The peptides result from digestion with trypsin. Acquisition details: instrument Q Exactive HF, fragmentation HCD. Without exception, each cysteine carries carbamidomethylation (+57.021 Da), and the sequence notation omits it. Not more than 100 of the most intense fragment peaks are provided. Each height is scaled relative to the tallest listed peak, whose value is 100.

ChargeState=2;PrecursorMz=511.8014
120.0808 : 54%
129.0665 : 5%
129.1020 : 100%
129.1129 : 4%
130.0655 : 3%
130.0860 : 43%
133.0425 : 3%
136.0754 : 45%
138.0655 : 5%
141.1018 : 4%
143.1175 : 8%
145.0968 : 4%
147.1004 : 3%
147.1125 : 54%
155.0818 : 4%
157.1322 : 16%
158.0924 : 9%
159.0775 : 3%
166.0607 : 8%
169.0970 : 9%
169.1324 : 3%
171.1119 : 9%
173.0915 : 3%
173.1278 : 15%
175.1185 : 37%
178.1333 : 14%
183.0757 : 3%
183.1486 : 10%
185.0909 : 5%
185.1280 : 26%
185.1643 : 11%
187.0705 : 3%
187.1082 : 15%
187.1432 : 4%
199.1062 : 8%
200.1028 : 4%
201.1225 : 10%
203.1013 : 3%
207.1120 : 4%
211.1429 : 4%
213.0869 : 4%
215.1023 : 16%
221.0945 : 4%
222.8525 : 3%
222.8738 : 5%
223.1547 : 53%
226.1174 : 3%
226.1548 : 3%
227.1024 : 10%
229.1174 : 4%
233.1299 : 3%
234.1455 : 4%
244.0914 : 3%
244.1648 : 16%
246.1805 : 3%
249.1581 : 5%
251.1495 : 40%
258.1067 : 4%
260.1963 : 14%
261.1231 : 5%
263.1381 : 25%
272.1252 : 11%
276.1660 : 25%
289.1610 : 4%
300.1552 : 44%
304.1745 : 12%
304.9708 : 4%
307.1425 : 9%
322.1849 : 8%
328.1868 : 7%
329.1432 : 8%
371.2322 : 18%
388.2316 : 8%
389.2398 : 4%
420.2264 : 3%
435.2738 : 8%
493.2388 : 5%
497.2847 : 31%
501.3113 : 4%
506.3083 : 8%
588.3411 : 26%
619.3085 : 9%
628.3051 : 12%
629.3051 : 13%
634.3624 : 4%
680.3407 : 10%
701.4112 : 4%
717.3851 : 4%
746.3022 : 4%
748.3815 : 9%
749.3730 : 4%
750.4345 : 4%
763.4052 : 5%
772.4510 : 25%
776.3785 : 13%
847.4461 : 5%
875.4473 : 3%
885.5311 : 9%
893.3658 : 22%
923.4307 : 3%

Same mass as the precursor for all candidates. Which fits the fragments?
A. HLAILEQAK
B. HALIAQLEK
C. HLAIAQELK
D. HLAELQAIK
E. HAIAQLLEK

Which one? C, HLAIAQELK. Matched fragment ions of the b and y series: 8 for A, 9 for B, 13 for C, 9 for D and 6 for E.

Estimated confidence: 99%
Annotation: y1-H2O+ at 129.1020, y1-NH3+ at 130.0860, y1+ at 147.1125, a2+ at 223.1547, b2+ at 251.1495, y2+ at 260.1963, b3-H2O+ at 304.1745, b3+ at 322.1849, int(AQE) at 329.1432, y3-H2O+ at 371.2322, y3+ at 389.2398, b4+ at 435.2738, b5+ at 506.3083, y5+ at 588.3411, b6+ at 634.3624, y6+ at 701.4112, b7+ at 763.4052, y7+ at 772.4510, y8+ at 885.5311